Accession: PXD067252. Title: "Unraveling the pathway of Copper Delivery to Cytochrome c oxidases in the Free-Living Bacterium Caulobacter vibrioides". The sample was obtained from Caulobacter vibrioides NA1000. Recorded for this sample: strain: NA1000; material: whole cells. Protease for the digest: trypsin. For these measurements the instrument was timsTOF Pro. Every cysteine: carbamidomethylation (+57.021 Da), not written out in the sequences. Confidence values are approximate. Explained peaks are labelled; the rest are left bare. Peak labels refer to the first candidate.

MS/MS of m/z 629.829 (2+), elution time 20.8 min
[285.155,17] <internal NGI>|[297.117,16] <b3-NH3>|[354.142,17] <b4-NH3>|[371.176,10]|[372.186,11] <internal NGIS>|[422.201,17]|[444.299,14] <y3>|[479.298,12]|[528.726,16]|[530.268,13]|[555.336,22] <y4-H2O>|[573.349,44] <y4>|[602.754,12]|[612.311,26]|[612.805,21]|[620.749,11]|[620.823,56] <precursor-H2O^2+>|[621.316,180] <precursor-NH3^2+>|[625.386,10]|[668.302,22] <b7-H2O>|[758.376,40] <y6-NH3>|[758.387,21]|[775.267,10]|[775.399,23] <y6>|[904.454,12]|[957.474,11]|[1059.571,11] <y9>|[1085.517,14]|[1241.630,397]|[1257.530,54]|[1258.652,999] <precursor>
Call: QANGISDELRR
Confidence: 0.90
Formula: C50H87N19O19; Theoretical neutral mass: 1257.6426 Da; Matched intensity: 69%; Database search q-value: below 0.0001; Taxon: Caulobacter vibrioides; Precursor neutral mass: 1257.643 Da; Residues the ladder does not order: Q1-A2, N3-I5, S6-D7, L9-R11